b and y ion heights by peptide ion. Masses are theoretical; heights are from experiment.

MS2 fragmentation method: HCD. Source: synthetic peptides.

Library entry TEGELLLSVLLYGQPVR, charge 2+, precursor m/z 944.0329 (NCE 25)
175.119; 11% "y1"
371.240; 18% "y3"
556.320; 51% "y5"
643.330; 18% "b6"
719.383; 51% "y6"
756.414; 20% "b7"
832.468; 55% "y7"
843.446; 19% "b8"
942.514; 48% "b9"
945.552; 96% "y8"
1044.620; 96% "y9"
1131.652; 100% "y10"
1244.736; 70% "y11"

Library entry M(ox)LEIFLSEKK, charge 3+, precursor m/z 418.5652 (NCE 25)
138.108; 4% "y2²⁺"
147.113; 10% "y1"
246.145; 11% "y4²⁺"
261.127; 14% "b2"
275.208; 16% "y2"
302.687; 16% "y5²⁺"
376.221; 14% "y6²⁺"
390.169; 17% "b3"
404.250; 7% "y3"
432.763; 12% "y7²⁺"
491.282; 100% "y4"
497.284; 21% "y8²⁺"
503.253; 18% "b4"
553.826; 13% "y9²⁺"
604.366; 37% "y5"
650.322; 11% "b5"
751.435; 18% "y6"
864.519; 4% "y7"

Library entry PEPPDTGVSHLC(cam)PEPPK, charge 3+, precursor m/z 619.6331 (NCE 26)
227.103; 22% "b2"
244.166; 1% "y2"
324.155; 2% "b3"
341.218; 10% "y3"
489.247; 1% "y8²⁺"
509.235; 1% "b10²⁺"
536.235; 1% "b5"
567.314; 3% "y5"
610.808; 2% "y11²⁺"
645.793; 12% "b12²⁺"
661.332; 3% "y12²⁺"
694.304; 2% "b7"
694.319; 2% "b13²⁺"
718.846; 2% "y13²⁺"
727.344; 3% "y6"
758.840; 4% "b14²⁺"
767.372; 13% "y14²⁺"
793.373; 1% "b8"
815.898; 100% "y15²⁺"
840.428; 2% "y7"
880.405; 3% "b9"
880.420; 3% "y16²⁺"
1064.519; 2% "y9"
1290.578; 3% "b12"

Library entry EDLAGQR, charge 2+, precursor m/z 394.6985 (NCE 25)
175.119; 26% "y1"
245.077; 22% "b2"
272.664; 5% "y5²⁺"
303.178; 5% "y2"
360.199; 100% "y3"
431.236; 89% "y4"
544.320; 35% "y5"

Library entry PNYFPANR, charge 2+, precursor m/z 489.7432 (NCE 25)
175.119; 2% "y1"
212.103; 56% "b2"
229.130; 3% "y4²⁺"
289.162; 1% "y2"
302.664; 1% "y5²⁺"
360.199; 3% "y3"
375.166; 34% "b3"
384.195; 1% "y6²⁺"
441.217; 2% "y7²⁺"
457.252; 100% "y4"
522.235; 12% "b4"
604.320; 38% "y5"
767.383; 52% "y6"
881.426; 32% "y7"

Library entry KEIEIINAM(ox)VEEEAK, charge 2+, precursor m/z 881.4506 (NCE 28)
147.113; 18% "y1"
218.150; 39% "y2"
258.145; 20% "b2"
347.193; 20% "y3"
371.229; 49% "b3"
476.235; 31% "y4"
500.271; 44% "b4"
605.278; 25% "y5"
613.356; 68% "b5"
704.346; 8% "y6"
726.440; 59% "b6"
840.483; 17% "b7"
851.382; 21% "y7"
911.520; 12% "b8"
922.419; 27% "y8"
1036.462; 100% "y9"
1058.555; 6% "b9"
1149.546; 90% "y10"
1157.623; 9% "b10"
1262.630; 40% "y11"
1286.666; 6% "b11"
1391.672; 32% "y12"
1415.709; 6% "b12"
1504.756; 20% "y13"
1544.751; 6% "b13"
1633.799; 7% "y14"

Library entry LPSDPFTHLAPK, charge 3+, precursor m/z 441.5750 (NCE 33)
147.113; 16% "y1"
211.144; 9% "b2"
244.166; 73% "y2"
283.176; 10% "y5²⁺"
298.176; 1% "b3"
315.203; 25% "y3"
333.700; 3% "y6²⁺"
407.235; 4% "y7²⁺"
413.203; 7% "b4"
428.287; 14% "y4"
448.219; 17% "b8²⁺"
455.761; 100% "y8²⁺"
504.761; 3% "b9²⁺"
510.256; 2% "b5"
513.274; 13% "y9²⁺"
556.790; 17% "y10²⁺"
565.346; 19% "y5"
605.317; 11% "y11²⁺"
666.393; 28% "y6"
758.372; 1% "b7"
813.462; 17% "y7"
895.431; 6% "b8"
910.515; 38% "y8"
1025.542; 7% "y9"
1112.573; 9% "y10"

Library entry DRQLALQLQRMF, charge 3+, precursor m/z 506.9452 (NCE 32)
166.086; 100% "y1"
292.661; 7% "b5²⁺"
453.228; 7% "y3"
513.278; 17% "b4"
560.321; 6% "y9²⁺"
581.286; 26% "y4"
584.315; 60% "b5"
611.854; 32% "b10²⁺"
694.370; 47% "y5"
697.399; 20% "b6"
822.429; 22% "y6"
825.458; 12% "b7"